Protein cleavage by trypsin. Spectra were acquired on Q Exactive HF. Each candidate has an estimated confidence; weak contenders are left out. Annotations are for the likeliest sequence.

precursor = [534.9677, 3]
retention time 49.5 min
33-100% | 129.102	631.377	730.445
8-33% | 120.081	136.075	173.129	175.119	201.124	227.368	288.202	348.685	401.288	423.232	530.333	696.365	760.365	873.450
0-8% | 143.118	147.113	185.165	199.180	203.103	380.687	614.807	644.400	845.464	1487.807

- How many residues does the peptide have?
  14 amino acid residues.

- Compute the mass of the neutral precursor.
  First m/z − 1.00728, then × 3: 1601.881 Da.

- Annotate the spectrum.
  173.129 (int(VT-CO)), 175.119 (y1), 201.124 (int(VT)), 288.202 (y2), 380.687 (b7++), 401.288 (y3), 530.333 (y4), 631.377 (y5), 696.365 (b7-CH4SO), 730.445 (y6), 760.365 (b7), 873.450 (b8)

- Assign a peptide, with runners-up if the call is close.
  LKQEM[Oxidation]GGIVTELIR (confidence 98%)

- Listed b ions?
  b7 and b8.

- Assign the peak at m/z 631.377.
  m/z 631.377 represents y5, namely the last 5 residues (TELIR), charge 1+.